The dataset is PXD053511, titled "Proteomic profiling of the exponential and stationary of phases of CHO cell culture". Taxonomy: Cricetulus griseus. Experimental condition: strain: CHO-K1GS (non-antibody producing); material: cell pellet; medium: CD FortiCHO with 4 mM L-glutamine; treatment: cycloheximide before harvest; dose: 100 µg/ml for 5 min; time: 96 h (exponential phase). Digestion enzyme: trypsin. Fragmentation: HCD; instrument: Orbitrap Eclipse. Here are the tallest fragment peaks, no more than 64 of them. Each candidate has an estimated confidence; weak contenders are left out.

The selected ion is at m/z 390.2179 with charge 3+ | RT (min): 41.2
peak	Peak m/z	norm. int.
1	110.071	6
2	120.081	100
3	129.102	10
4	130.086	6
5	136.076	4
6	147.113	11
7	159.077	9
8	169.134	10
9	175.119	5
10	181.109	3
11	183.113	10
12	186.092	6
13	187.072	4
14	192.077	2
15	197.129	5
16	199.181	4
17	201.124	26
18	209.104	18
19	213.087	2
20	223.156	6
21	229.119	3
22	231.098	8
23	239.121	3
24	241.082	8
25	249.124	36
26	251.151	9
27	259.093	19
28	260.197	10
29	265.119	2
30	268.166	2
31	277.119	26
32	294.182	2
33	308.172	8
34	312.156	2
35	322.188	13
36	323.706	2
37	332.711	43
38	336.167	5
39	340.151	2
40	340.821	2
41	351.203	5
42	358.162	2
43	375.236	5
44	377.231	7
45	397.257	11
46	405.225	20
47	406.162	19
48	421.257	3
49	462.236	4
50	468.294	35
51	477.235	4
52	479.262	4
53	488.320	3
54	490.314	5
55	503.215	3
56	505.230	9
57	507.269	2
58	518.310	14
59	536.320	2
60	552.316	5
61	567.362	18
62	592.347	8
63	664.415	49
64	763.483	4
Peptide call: FEEVPVAHIK, high, 99%
PTMs: none; Precursor error: +2.6 ppm; Matched intensity: 83%; Cleavages seen: 8 of 9; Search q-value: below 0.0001; Precursor neutral mass: 1167.632 Da; Residues whose order the peaks leave open: F1-E2
Assigned peaks: 110.071 -> H immonium; 120.081 -> F immonium; 129.102 -> y1-H2O; 130.086 -> y1-NH3; 147.113 -> y1; 169.134 -> internal-VP-CO; 181.109 -> internal-AH-CO; 197.129 -> internal-VP; 201.124 -> internal-EV-CO; 209.104 -> internal-AH; 223.156 -> internal-HI-CO; 229.119 -> internal-EV; 231.098 -> internal-EE-CO; 241.082 -> internal-EE-H2O; 249.124 -> a2; 251.151 -> internal-HI; 259.093 -> internal-EE; 260.197 -> y2; 268.166 -> internal-PVA; 277.119 -> b2; 308.172 -> internal-VAH; 322.188 -> internal-AHI; 332.711 -> y6++; 340.151 -> internal-EEV-H2O; 358.162 -> internal-EEV; 397.257 -> y3; 405.225 -> internal-PVAH; 406.162 -> b3; 421.257 -> internal-VAHI; 468.294 -> y4; 477.235 -> a4; 505.230 -> b4; 518.310 -> internal-PVAHI; 567.362 -> y5; 664.415 -> y6; 763.483 -> y7